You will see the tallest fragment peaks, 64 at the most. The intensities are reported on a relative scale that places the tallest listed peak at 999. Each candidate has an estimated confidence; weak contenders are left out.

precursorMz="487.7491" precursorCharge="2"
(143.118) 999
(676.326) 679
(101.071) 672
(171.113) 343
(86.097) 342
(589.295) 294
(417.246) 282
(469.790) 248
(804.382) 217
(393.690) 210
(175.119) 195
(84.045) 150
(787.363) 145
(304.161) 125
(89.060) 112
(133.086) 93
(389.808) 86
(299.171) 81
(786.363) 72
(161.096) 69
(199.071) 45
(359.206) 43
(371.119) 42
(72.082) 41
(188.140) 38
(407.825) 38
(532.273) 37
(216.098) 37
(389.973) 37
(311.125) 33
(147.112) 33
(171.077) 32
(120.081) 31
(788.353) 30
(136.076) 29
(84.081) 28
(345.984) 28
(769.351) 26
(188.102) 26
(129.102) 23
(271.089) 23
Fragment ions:
| m/z | ion |
|---|---|
| 175.119 | y1 |
| 304.161 | y2 |
| 417.246 | y3 |
| 532.273 | y4 |
| 589.295 | y5 |
| 676.326 | y6 |
| 804.382 | y7 |
| 171.113 | b2 |
| 299.171 | b3 |
| 787.363 | y7-NH3 |
| 393.690 | y7-H2O^2+ |
| 143.118 | a2 |
| 188.102 | internal QS-CO |
| 216.098 | internal QS |
| 84.045 | imm(E-H2O) |
| 86.097 | imm(L/I) |
| 101.071 | imm(Q) |
Proposed peptide: GLQSGDLER
Confidence in the match: firm
Modified residues: none
Calculated monoisotopic mass: 973.4829 Da
Mass error: +0.8 ppm
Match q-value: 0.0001
Organism: Saccharomyces cerevisiae

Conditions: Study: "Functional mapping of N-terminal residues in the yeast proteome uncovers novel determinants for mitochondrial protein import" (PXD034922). The biological material was derived from Saccharomyces cerevisiae. The study tests whether N-terminal acetyltransferases NatA, NatB and NatC bind translating ribosomes that make specific sets of proteins, especially mitochondrial precursors for NatC. Protein A-tagged catalytic subunits (Ard1p, Nat3p, Mak3p) were immunoprecipitated by selective translating ribosome affinity purification, with an untagged strain as control. Co-purified proteins were identified by label-free LC-MS/MS in two independent experiments. Sample conditions: strain: BY4741; material: cells; genotype: ARD1-protein A tagged; treatment: bait Ard1p (NatA); extract: IgG affinity purification of translating ribosomes (sel-TRAP). The peptides result from digestion with trypsin. Mass spectrometer: Q Exactive. Fragmentation method: HCD.